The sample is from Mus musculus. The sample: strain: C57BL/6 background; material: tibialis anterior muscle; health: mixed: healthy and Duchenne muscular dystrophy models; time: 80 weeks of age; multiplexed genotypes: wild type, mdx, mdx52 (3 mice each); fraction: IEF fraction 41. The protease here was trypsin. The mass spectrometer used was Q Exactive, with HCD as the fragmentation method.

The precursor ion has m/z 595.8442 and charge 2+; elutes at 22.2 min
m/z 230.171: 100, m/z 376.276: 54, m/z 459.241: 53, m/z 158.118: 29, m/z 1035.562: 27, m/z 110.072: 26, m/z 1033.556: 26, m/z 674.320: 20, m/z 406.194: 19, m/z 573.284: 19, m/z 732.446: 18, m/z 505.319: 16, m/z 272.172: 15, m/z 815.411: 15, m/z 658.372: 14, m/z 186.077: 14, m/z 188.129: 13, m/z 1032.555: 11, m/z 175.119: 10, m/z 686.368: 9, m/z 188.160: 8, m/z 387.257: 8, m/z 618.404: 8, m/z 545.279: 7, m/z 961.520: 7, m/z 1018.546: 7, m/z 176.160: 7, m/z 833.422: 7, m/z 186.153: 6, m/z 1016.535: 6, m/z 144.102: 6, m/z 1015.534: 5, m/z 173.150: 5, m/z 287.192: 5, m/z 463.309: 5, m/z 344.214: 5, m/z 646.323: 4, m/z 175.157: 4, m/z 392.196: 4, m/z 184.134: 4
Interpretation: (+229.16)-GGDNLEK(+229.16) - 0.99
Modified residues: a TMT 6/10/11-plex tag on the N-terminus and a TMT 6/10/11-plex tag on K7; Elemental formula: C45[13C]8H89N11[15N]2O17; Calculated mass: 1189.6708 Da; Intensity explained: 50%; Source protein: Uncharacterized protein C4orf54 homolog (E0CYV9); Position in protein: 1069-1075; Taxon: Mus musculus; Neutral mass: 1189.674 Da
What each peak is: intact tag (230.171), y1 (376.276), b3 (459.241), b4 (573.284), y4 (732.446), y2 (505.319), b6 (815.411), a5 (658.372), b5 (686.368), y3 (618.404), b1 (287.192), b2 (344.214)